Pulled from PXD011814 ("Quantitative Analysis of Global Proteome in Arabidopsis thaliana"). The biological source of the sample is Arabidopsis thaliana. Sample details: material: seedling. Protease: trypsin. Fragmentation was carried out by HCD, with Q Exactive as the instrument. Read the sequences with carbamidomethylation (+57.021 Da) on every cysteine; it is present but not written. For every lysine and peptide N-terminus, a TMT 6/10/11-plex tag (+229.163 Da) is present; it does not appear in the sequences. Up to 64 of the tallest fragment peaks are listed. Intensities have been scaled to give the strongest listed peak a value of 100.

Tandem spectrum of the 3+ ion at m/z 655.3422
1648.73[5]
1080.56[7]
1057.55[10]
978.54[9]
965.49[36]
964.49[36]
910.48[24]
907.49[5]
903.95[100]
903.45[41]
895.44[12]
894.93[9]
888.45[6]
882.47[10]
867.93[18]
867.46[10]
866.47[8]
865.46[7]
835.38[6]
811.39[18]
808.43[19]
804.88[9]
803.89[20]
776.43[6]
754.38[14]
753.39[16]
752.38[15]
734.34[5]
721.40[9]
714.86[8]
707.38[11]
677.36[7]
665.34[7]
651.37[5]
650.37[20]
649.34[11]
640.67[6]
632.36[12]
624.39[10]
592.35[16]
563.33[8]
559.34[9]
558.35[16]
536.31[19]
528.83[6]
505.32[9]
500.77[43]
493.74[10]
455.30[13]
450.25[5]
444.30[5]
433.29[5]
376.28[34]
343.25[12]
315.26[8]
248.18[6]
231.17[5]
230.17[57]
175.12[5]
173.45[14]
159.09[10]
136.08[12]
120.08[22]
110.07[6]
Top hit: LTNYQDILSECK with a sodium ion in place of a proton (+21.982 Da); the site is not settled
Confidence: fairly high, 90%
Neutral mass: 1963.005 Da
Annotation: 376.28 y1; 536.31 y2; 665.34 y3; 752.38 y4; 865.46 y5; 978.54 y6; 811.39 y11(2+); 343.25 b1; 444.30 b2; 558.35 b3; 721.40 b4; 315.26 a1; 649.34 p-H2O(3+); 136.08 imm Y; 230.17 tag ion; 866.47 y5 isotope